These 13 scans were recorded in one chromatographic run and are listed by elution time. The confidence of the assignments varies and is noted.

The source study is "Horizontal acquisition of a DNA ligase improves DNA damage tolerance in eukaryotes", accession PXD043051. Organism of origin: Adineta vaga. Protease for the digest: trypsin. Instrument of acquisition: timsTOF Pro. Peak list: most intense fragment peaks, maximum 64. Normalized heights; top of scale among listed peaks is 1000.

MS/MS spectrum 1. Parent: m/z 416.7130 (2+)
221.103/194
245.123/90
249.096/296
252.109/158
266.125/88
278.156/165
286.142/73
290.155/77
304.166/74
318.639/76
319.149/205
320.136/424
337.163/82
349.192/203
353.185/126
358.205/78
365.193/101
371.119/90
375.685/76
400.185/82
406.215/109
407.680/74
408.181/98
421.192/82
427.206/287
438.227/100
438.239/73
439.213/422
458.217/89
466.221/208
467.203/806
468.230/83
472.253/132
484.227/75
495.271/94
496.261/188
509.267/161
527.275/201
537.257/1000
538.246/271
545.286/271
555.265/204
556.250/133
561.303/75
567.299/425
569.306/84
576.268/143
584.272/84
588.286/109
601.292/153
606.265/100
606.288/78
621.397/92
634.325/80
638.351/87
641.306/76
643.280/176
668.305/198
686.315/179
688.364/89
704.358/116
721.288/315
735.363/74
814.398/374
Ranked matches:
1) QHAFAMK (0.99)
Modifications: none | Elemental formula: C37H57N11O9S
Labelled peaks:
- y2, 278.156
- y3, 349.192
- y4, 496.261
- y5, 567.299
- y6, 704.358
- b2, 266.125
- b3, 337.163
- b4, 484.227
- b5, 555.265
- b6, 686.315
- b2-NH3, 249.096
- b3-H2O, 319.149
- b3-NH3, 320.136
- b4-H2O, 466.221
- b4-NH3, 467.203
- b5-H2O, 537.257
- b5-NH3, 538.246
- b6-H2O, 668.305
- a5, 527.275
- int AFAM, 421.192

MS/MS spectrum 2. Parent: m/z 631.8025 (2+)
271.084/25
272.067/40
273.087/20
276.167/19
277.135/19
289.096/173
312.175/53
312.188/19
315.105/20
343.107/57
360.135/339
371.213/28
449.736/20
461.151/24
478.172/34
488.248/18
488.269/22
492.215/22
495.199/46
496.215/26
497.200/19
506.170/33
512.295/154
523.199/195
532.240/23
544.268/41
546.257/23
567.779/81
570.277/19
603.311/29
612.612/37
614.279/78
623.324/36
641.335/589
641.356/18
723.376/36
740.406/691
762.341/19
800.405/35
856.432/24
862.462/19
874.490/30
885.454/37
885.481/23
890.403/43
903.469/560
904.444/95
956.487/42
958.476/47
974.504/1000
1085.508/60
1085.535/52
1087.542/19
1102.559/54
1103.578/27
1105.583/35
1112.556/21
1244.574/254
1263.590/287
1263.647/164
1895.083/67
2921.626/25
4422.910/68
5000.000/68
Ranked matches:
1) C(cam)QAYVETVHR (0.99)
Modifications: carbamidomethylation on C1 | Elemental formula: C53H83N17O17S
Labelled peaks:
- y2, 312.175
- y4, 512.295
- y5, 641.335
- y6, 740.406
- y7, 903.469
- y8, 974.504
- y9, 1102.559
- b2, 289.096
- b3, 360.135
- b4, 523.199
- y5-H2O, 623.324
- y6-NH3, 723.376
- y7-H2O, 885.454
- y8-H2O, 956.487
- y9-NH3, 1085.535
- b2-H2O, 271.084
- b2-NH3, 272.067
- b3-NH3, 343.107
- b4-NH3, 506.170
- a4, 495.199

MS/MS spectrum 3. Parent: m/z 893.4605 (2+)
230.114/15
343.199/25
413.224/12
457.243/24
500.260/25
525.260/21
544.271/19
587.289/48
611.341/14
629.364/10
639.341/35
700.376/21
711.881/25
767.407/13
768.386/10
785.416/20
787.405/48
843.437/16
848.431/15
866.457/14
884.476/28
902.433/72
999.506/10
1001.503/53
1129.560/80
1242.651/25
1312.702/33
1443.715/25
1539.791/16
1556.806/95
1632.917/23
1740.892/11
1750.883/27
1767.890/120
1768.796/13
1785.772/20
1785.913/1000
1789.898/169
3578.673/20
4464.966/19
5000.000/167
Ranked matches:
1) TQLNSLQVDSLSSTHR (0.99)
Modifications: none | Elemental formula: C73H124N24O28
Labelled peaks:
- y3, 413.224
- y4, 500.260
- y5, 587.289
- y6, 700.376
- y7, 787.405
- y8, 902.433
- y9, 1001.503
- y10, 1129.560
- y11, 1242.651
- y13, 1443.715
- y14, 1556.806
- b2, 230.114
- b3, 343.199
- b4, 457.243
- b5, 544.271
- b7, 785.416
- b8, 884.476
- b9, 999.506
- y14-NH3, 1539.791
- b6-H2O, 639.341
- b7-H2O, 767.407
- b7-NH3, 768.386
- prec, 1785.913

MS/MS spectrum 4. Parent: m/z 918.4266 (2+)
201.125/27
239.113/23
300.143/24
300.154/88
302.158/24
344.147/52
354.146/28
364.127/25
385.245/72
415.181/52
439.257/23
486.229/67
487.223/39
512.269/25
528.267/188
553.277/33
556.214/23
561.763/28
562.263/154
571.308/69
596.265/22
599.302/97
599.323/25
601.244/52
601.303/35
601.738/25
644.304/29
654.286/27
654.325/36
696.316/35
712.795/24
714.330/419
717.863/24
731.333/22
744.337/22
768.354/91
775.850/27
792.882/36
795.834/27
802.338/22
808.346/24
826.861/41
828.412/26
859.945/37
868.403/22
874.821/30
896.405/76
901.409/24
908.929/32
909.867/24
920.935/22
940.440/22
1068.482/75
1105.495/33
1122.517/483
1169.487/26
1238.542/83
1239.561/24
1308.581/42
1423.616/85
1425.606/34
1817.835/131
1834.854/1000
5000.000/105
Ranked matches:
1) ALDIDADPQENTSYQR (0.99)
Modifications: none | Elemental formula: C76H118N22O31
Labelled peaks:
- y4, 553.277
- y5, 654.325
- y6, 768.354
- y9, 1122.517
- y9^2, 561.763
- y11, 1308.581
- y12, 1423.616
- b3, 300.154
- b5, 528.267
- b6, 599.302
- b7, 714.330
- b10, 1068.482
- y9-NH3, 1105.495
- b7-H2O, 696.316
- a6, 571.308
- int DID, 344.147
- int DIDA, 415.181

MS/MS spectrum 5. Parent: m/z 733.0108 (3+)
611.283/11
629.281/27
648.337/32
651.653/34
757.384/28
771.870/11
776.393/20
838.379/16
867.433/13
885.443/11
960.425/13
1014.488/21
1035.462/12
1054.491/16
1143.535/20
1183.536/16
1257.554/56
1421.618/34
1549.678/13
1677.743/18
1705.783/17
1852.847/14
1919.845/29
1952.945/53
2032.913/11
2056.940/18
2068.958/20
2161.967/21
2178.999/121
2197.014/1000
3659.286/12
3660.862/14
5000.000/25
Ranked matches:
1) EDDRLKQEEDYQQELMK (0.99)
Modifications: none | Elemental formula: C91H145N25O36S | Protein: Tumor protein D54 (BJG266_LOCUS38108, A0A813U2Y2)
Labelled peaks:
- y5, 648.337
- y6, 776.393
- y8, 1054.491
- y9, 1183.536
- y15, 1952.945
- y15^3, 651.653
- b5, 629.281
- b6, 757.384
- b7, 885.443
- b8, 1014.488
- b9, 1143.535
- b11, 1421.618
- b12, 1549.678
- b13, 1677.743
- b15, 1919.845
- b15^2, 960.425
- b5-H2O, 611.283
- b7-H2O, 867.433
- b16-H2O, 2032.913
- prec, 2197.014

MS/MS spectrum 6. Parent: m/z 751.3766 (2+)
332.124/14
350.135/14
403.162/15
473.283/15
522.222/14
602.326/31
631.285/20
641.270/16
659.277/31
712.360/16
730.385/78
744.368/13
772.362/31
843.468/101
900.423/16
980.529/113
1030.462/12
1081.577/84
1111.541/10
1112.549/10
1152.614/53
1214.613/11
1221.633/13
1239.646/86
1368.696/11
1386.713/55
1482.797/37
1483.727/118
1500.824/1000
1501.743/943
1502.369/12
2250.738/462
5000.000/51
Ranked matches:
1) DFSATHLQELANR (0.99)
Modifications: none | Elemental formula: C64H100N20O22
Labelled peaks:
- y4, 473.283
- y5, 602.326
- y6, 730.385
- y7, 843.468
- y8, 980.529
- y9, 1081.577
- y10, 1152.614
- y11, 1239.646
- y12, 1386.713
- b3, 350.135
- b5, 522.222
- b6, 659.277
- b7, 772.362
- b8, 900.423
- y11-H2O, 1221.633
- y12-H2O, 1368.696
- b3-H2O, 332.124
- b4-H2O, 403.162
- b6-H2O, 641.270
- a6, 631.285
- a7, 744.368
- prec, 1501.743

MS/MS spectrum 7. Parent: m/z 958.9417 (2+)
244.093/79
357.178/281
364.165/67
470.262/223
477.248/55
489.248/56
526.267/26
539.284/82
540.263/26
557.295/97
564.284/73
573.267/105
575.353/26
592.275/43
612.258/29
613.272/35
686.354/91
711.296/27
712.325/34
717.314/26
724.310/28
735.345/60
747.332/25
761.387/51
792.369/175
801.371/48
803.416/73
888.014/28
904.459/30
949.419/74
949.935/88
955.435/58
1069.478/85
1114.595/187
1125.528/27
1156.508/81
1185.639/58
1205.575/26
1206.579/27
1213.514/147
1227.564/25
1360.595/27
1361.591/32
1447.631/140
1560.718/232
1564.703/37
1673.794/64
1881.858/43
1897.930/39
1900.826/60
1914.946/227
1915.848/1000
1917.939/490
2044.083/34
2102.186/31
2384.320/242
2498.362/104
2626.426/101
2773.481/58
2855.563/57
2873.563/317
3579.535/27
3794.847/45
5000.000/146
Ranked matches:
1) NEIISFGSNYGGNSLC(cam)GK (0.99)
Modifications: carbamidomethylation on C16 | Elemental formula: C81H125N23O29S
Labelled peaks:
- y3, 364.165
- y4, 477.248
- y5, 564.284
- y7, 735.345
- y8, 792.369
- y9, 955.435
- y10, 1069.478
- y11, 1156.508
- y12, 1213.514
- y13, 1360.595
- y14, 1447.631
- y14^2, 724.310
- y15, 1560.718
- y16, 1673.794
- b2, 244.093
- b3, 357.178
- b4, 470.262
- b5, 557.295
- b7, 761.387
- b10, 1125.528
- b5-H2O, 539.284
- b5-NH3, 540.263
- b6-H2O, 686.354
- prec-H2O^2, 949.935
- y13 iso1, 1361.591

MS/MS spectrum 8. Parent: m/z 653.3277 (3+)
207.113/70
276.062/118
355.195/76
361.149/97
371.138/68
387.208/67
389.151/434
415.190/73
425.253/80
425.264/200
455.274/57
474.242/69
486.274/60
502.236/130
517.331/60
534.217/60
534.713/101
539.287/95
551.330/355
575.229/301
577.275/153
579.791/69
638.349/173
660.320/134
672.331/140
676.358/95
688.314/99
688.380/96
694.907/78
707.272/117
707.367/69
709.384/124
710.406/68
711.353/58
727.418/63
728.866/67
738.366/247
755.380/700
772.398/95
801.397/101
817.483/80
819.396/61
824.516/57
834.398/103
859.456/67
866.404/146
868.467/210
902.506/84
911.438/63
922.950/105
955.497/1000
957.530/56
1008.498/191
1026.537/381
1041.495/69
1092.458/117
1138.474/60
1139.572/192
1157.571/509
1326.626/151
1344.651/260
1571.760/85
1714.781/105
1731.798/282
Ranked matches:
1) ILC(cam)DLWMASITNDHIR (0.99)
Modifications: carbamidomethylation on C3 | Elemental formula: C85H136N24O25S2
Labelled peaks:
- y3, 425.264
- y6, 755.380
- y7, 868.467
- y8, 955.497
- y9, 1026.537
- y10, 1157.571
- y11^2, 672.331
- y12^2, 728.866
- y13, 1571.760
- y14, 1731.798
- y14^2, 866.404
- y15^2, 922.950
- b3, 387.208
- b4, 502.236
- b6, 801.397
- y10-H2O, 1139.572
- y11-NH3, 1326.626
- y14-NH3, 1714.781
- a4, 474.242
- int LC(cam)D, 389.151
- int C(cam)DLW, 575.229

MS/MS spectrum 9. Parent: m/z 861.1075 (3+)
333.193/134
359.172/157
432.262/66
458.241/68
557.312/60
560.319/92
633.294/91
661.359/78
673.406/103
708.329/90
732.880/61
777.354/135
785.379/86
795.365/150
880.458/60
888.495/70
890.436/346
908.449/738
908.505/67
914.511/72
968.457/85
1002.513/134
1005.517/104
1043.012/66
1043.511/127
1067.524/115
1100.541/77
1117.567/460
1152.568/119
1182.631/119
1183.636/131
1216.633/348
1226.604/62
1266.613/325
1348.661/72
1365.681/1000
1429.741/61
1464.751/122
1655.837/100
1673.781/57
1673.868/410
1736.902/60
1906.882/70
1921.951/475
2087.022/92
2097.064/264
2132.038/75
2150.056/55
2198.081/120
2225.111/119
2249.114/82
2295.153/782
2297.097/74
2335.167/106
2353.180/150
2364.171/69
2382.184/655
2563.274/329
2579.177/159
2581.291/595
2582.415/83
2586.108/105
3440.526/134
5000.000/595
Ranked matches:
1) LDQQSSSVSLLRDEDPTLQFFR (0.90)
Modifications: none | Elemental formula: C112H177N31O39
Labelled peaks:
- y7, 908.505
- y9, 1152.568
- y14, 1736.902
- y17^2, 1005.517
- y18, 2097.064
- y19, 2225.111
- y20, 2353.180
- b13, 1429.741
- b15, 1673.781
- y20-H2O, 2335.167
- prec, 2581.291
Another precursor seems to contribute: HGLEVTEMAVSELPGNPNAVWTVK [z=3] - y8 914.511, b9 968.457, b10 1067.524, y11 1182.631

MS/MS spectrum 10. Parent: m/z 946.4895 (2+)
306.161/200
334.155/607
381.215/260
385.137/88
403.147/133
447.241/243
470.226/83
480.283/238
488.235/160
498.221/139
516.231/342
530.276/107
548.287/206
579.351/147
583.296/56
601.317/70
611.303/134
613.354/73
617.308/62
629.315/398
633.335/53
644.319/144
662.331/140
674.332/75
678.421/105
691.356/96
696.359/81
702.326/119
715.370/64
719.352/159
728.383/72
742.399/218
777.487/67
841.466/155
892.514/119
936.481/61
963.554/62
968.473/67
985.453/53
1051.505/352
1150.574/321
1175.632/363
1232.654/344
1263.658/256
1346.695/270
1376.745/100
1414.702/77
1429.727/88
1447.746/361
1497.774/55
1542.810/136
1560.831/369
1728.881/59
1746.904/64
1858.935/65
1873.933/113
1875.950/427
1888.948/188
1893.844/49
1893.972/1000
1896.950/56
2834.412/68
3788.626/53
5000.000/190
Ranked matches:
1) EASDIILVDDNFNSIVK (0.90)
Modifications: none | Elemental formula: C83H134N20O30
Labelled peaks:
- y8, 936.481
- y9, 1051.505
- y10, 1150.574
- y11, 1263.658
- y12, 1376.745
- b4, 403.147
- b5, 516.231
- b6, 629.315
- b7, 742.399
- b8, 841.466
- b4-H2O, 385.137
- b5-H2O, 498.221
- b6-H2O, 611.303
- a5, 488.235
- a6, 601.317

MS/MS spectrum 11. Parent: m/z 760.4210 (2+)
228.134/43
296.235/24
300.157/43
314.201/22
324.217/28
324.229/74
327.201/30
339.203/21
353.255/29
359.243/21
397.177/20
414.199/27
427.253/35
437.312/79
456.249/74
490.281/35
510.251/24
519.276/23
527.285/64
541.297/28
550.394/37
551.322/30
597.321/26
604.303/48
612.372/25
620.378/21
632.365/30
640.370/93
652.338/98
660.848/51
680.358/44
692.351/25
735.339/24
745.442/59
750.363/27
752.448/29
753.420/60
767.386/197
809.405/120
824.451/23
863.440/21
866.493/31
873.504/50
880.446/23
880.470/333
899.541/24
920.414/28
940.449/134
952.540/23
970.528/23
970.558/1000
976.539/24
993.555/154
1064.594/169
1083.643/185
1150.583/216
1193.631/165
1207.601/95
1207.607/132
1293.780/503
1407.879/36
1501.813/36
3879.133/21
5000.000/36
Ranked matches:
1) LNVEALLNYMAIR (0.99)
Modifications: none | Elemental formula: C68H114N18O19S | Protein: Membrane-bound transcription factor site-1 protease (XAT740_LOCUS24396, A0A814XGW4)
Labelled peaks:
- y3, 359.243
- y4, 490.281
- y6, 767.386
- y7, 880.470
- y8, 993.555
- y9, 1064.594
- y10, 1193.631
- y10^2, 597.321
- b2, 228.134
- b3, 327.201
- b4, 456.249
- b5, 527.285
- b6, 640.370
- y6-NH3, 750.363
- y7-NH3, 863.440
- y8-NH3, 976.539
- b5-NH3, 510.251
- a6, 612.372
- int VEA, 300.157
- int NVEA, 414.199
- int EALL, 427.253

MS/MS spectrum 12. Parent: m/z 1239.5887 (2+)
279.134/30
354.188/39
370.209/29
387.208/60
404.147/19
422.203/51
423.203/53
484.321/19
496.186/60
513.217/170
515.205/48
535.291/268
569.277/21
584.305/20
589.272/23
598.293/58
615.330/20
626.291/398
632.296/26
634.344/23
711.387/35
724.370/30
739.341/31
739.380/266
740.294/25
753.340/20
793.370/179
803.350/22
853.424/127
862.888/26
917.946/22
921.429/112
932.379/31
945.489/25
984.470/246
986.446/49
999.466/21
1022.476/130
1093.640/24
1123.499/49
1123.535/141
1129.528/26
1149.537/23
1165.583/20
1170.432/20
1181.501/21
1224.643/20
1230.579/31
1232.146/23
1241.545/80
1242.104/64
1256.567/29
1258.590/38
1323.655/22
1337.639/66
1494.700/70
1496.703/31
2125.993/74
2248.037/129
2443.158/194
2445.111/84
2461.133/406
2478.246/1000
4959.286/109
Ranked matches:
1) (pyro)-QLQC(cam)LINMGKSVTTQC(cam)QNMLK (0.45)
2) (pyro)-QLQC(cam)LLNMGKSVTTQC(cam)QNMLK (0.45)
I/L variants: identical fragment masses.
Labelled peaks (best match):
- y6, 793.370
- y7, 921.429
- y8, 1022.476
- y9, 1123.535
- y18, 2125.993
- b4, 513.217
- b5, 626.291
- b6, 739.380
- b7, 853.424
- b8, 984.470
- y16-H2O^2, 917.946
- b4-NH3, 496.186
- a6, 711.387
- prec-H2O^2, 1230.579
- int C(cam)LI, 387.208

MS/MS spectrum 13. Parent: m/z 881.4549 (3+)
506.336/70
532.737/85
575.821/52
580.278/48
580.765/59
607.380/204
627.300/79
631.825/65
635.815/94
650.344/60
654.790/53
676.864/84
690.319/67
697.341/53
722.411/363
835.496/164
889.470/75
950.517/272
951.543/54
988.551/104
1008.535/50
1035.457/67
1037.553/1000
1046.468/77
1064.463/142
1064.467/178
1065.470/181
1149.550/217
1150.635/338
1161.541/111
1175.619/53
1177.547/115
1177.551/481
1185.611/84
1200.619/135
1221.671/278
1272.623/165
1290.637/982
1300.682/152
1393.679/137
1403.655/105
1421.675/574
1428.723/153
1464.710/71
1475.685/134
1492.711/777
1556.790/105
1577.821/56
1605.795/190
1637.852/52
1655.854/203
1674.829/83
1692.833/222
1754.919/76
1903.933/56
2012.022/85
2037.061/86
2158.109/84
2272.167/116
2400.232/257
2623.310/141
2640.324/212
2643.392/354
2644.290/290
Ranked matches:
1) DGTYIDRENILMALSDLDTFLVK (0.99)
Modifications: none | Elemental formula: C117H188N28O39S
Labelled peaks:
- y4, 506.336
- y5, 607.380
- y6, 722.411
- y7, 835.496
- y8, 950.517
- y9, 1037.553
- y10, 1150.635
- y10^2, 575.821
- y11, 1221.671
- y12^2, 676.864
- b9, 1064.463
- b9^2, 532.737
- b10, 1177.547
- b11, 1290.637
- b12, 1421.675
- b13, 1492.711
- b14, 1605.795
- b15, 1692.833
- b9-H2O, 1046.468
- b10-H2O^2, 580.278
- b10-NH3^2, 580.765
- b11-H2O, 1272.623
- b12-H2O, 1403.655
- b13-NH3, 1475.685
- b15-H2O, 1674.829
- b17-NH3, 1903.933
- a10, 1149.550
- a12, 1393.679
- a13, 1464.710
- b9 iso1, 1065.470
Another precursor seems to contribute: KQTKDELDELVEQVVQEFLQPK [z=3] - y8 988.551, b10 1200.619, b12 1428.723, b13 1556.790, b14 1655.854, b15 1754.919, b17 2012.022, b19 2272.167, b20 2400.232